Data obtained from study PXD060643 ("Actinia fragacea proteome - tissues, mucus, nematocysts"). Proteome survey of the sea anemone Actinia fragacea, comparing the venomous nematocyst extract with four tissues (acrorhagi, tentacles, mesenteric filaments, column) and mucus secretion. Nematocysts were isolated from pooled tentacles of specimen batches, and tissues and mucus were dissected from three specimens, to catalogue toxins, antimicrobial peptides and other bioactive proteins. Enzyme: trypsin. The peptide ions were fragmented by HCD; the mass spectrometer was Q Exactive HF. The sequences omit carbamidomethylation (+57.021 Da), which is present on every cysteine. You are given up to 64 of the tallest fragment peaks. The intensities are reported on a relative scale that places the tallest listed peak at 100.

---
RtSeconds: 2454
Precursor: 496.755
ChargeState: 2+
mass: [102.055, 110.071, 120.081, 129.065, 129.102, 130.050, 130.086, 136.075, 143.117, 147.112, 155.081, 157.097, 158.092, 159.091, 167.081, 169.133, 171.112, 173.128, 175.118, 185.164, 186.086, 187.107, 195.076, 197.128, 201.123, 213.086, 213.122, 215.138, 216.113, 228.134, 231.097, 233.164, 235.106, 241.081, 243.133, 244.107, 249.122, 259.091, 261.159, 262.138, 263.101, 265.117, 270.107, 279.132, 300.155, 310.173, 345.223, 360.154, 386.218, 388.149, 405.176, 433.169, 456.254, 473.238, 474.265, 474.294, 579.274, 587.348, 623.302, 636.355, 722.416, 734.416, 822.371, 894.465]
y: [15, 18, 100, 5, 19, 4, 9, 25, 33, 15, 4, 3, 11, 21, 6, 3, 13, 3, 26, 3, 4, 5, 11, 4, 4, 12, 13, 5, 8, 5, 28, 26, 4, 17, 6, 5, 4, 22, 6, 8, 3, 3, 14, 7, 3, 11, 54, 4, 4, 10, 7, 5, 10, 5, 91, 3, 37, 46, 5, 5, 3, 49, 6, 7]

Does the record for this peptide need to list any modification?
None to report.

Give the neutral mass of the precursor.
Take the m/z, subtract 1.00728, multiply what remains by 2, and you get 991.495 Da.

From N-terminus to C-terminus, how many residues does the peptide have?
Length: 8 residues.

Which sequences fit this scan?
EEFIEGLR
Match probability: 99%

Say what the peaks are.
175.118 y1
345.223 y3
474.265 y4
587.348 y5
734.416 y6
259.091 b2
158.092 y1-NH3
456.254 y4-H2O
241.081 b2-H2O
388.149 b3-H2O
102.055 a1
231.097 a2
143.117 internal GL-CO
171.112 internal GL
215.138 internal IE-CO
233.164 internal FI-CO
243.133 internal IE
261.159 internal FI
300.155 internal IEG
120.081 imm. F

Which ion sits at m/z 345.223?
The ion y3 gives the peak at m/z 345.223; it corresponds to the last 3 residues (GLR), charge 1+.

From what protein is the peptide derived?
Myosin light chain 3, skeletal muscle isoform-like (LOC116306322, A0A6P8IYH4, Actinia tenebrosa), residues 81 to 88.

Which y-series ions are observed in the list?
y1, y3, y4, y5 and y6.